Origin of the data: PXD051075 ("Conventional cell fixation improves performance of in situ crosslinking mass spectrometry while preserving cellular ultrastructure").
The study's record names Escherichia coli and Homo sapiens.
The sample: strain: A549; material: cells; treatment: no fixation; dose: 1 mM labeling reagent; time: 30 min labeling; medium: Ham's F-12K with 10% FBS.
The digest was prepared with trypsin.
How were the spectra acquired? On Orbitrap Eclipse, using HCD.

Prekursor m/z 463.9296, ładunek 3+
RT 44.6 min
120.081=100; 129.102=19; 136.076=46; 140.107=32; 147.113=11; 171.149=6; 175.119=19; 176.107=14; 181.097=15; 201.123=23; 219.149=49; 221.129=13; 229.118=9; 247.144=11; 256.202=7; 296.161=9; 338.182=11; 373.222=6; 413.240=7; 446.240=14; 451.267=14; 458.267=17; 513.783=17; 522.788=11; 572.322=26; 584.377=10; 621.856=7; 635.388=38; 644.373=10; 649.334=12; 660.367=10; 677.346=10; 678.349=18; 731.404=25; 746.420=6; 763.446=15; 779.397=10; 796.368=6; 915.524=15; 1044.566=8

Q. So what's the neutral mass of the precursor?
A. That works out to 1388.767 Da: (m/z − 1.00728) × 3.

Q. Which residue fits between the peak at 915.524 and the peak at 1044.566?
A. The gap is 129.042, which matches glutamate (E), residue mass 129.043.

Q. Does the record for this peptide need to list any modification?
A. Yes, modified as follows: propionylation on K5.

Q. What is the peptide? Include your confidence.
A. FVVEK(+56.03)AEQQKK [probable]

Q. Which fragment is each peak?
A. 120.08 = imm. F, 129.10 = y1-H2O, 147.11 = y1, 201.12 = int VE-CO, 219.15 = a2, 229.12 = int VE, 247.14 = b2, 413.24 = int VEK(+56.03), 458.27 = y7++, 513.78 = y8-H2O++, 522.79 = y8++, 572.32 = y9++, 621.86 = y10++, 660.37 = y5, 731.40 = y6, 915.52 = y7, 1044.57 = y8